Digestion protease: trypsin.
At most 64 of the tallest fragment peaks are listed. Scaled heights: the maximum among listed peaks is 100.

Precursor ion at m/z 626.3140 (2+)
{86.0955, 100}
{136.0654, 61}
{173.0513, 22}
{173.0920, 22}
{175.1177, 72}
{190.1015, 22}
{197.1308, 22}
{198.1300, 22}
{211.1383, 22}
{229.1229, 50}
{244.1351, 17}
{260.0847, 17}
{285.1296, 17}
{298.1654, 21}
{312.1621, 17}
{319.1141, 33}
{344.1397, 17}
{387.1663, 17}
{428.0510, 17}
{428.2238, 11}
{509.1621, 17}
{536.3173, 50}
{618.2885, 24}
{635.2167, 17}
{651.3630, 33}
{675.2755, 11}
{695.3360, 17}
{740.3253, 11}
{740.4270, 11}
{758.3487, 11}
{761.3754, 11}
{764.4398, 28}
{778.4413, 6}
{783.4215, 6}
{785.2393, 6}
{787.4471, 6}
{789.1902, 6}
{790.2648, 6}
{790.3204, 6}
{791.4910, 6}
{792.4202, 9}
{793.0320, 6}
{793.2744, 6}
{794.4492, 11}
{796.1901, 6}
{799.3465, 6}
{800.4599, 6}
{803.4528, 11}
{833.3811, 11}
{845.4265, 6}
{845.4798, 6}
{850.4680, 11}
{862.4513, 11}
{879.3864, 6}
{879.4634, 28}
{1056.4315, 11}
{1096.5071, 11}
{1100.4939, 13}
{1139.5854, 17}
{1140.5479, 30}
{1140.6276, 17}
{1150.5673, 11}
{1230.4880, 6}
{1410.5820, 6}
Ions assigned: 175.12 (y(1) +R) | 536.32 (y(4) +TLF) | 651.36 (y(5) +D) | 764.44 (y(6) +I) | 879.46 (y(7) +D) | 173.05 (b(2) +DG) | 260.08 (b(3) +S) | 862.45 (y(7)-NH3) | 799.35 (b(8)-H2O) | 344.14 (int(DID)) | 86.10 (L/I immonium)
What it could be:
  DGSIDIDTLFR	50%
  DGSIDLDTLFR	50%
Precursor neutral mass: 1250.613 Da